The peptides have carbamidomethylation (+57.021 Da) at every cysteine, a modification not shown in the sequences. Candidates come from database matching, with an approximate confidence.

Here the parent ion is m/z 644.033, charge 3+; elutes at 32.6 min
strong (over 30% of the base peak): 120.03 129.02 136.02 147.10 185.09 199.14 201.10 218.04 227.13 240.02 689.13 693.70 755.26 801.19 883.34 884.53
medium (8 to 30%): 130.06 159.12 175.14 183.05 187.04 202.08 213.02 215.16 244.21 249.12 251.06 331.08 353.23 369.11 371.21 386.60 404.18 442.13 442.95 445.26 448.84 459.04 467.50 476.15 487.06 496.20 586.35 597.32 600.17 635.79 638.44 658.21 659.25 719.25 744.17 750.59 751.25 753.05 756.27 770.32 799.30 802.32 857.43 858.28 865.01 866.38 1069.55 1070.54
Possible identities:
1) GCIVDANMSVLALVVLKK, 99%
PTMs: only the fixed ones; Formula: C85H152N22O24S2; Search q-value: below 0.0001; Stretches of unproven order: G1-C2, N7-M8, S9-V10, A12-L13, V15-K17
Identified fragments:
m/z 147.10: y(1)
m/z 487.06: y(4)
m/z 244.21: y(4)++
m/z 586.35: y(5)
m/z 770.32: y(7)
m/z 883.34: y(8)
m/z 1069.55: y(10)
m/z 658.21: y(12)++
m/z 693.70: y(13)++
m/z 751.25: y(14)++
m/z 857.43: y(16)++
m/z 218.04: b(2)
m/z 331.08: b(3)
m/z 129.02: y(1)-H2O
m/z 371.21: y(3)-NH3
m/z 1070.54: y(10) 13C

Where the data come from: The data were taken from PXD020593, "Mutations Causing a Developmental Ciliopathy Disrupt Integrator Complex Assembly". Species listed for the study: Drosophila melanogaster and Homo sapiens. Nuclear extracts, anti-FLAG agarose immunoprecipitation, S-Trap digestion with trypsin; nanoLC-MS/MS on C18 PepMap column, Orbitrap Fusion, positive mode top-speed DDA with ion-trap CID MS/MS, label free. Conditions of this sample: strain: S2. Protease used: trypsin. Source instrument: Orbitrap Fusion. Fragment masses are of low resolution, good to about 0.5 m/z.